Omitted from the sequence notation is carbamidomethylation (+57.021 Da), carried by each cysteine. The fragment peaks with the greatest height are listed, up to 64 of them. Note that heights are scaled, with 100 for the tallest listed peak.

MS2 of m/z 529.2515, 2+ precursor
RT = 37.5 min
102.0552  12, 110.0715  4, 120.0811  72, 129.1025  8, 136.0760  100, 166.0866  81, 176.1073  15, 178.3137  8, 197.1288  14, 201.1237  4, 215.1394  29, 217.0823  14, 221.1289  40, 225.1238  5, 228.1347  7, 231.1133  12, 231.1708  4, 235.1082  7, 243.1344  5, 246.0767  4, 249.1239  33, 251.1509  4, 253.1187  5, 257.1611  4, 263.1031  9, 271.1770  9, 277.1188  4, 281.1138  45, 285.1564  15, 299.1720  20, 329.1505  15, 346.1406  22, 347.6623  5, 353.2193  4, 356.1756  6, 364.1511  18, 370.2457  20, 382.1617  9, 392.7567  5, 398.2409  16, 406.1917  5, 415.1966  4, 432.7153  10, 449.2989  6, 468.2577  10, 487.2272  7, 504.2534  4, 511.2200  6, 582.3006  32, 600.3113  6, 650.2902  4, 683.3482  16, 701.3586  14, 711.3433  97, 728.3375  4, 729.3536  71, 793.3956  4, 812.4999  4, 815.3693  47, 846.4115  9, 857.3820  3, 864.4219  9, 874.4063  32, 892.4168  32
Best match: ELSRNEYF, probability 99%
Mods: none | Molecular formula: C47H68N12O16 | Calculated monoisotopic mass: 1056.4876 Da | Matched intensity: 60% | Backbone bonds with an ion: 5 of 7 | Precursor neutral mass: 1056.488 Da | Stretches of unproven order: E1-L2, R4-N5
Marked peaks:
| m/z | ion |
|---|---|
| 102.06 | a1 |
| 120.08 | F immonium |
| 136.08 | Y immonium |
| 166.09 | y1 |
| 201.12 | int LS |
| 215.14 | a2 |
| 225.12 | b2-H2O |
| 243.13 | b2 |
| 329.15 | y2 |
| 356.18 | b6-H2O^2+ |
| 468.26 | b4-H2O |
| 487.23 | int SRNE |
| 582.30 | b5-H2O |
| 600.31 | b5 |
| 701.36 | a6 |
| 711.34 | b6-H2O |
| 728.34 | y5 |
| 729.35 | b6 |
| 815.37 | y6 |
| 864.42 | a7 |
| 874.41 | b7-H2O |
| 892.42 | b7 |

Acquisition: Taxonomy: Homo sapiens. Sample details: method: Orbitrap Fusion Lumos, chymotrypsin digest, EThcD. Digestion was done with chymotrypsin. The spectra were recorded with HCD fragmentation.